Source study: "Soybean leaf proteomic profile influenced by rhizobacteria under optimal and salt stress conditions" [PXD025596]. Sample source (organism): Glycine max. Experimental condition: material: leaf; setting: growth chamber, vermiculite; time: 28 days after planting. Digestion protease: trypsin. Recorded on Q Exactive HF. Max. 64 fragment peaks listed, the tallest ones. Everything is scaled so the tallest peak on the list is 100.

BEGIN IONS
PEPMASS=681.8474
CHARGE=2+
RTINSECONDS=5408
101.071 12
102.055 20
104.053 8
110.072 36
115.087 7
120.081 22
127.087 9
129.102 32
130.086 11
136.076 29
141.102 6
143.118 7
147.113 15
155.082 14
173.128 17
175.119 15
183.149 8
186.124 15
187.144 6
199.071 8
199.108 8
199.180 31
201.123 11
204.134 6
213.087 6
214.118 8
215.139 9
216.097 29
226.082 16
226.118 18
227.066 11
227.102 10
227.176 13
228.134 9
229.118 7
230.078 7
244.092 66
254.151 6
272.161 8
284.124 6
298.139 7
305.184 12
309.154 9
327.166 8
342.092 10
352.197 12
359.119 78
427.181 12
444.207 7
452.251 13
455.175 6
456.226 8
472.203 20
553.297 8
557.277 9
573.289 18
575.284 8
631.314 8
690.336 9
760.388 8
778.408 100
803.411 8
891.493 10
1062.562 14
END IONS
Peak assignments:
147.11,y1
204.13,y2
305.18,y3
452.25,y4
553.30,y5
778.41,y8
891.49,y9
244.09,b2
359.12,b3
472.20,b4
129.10,y1-H2O
130.09,y1-NH3
186.12,y2-H2O
226.08,b2-H2O
227.07,b2-NH3
342.09,b3-NH3
455.18,b4-NH3
216.10,a2
444.21,a4
127.09,PG-CO internal
155.08,PG internal
199.18,LL-CO internal
201.12,DL-CO internal
226.12,PGA internal
227.18,LL internal
229.12,DL internal
327.17,PGAT internal
575.28,PGATFT internal
102.06,immonium E
120.08,immonium F
Hits:
* NEDLLPGATFTGK (0.50)
* NEDLIPGATFTGK (0.50)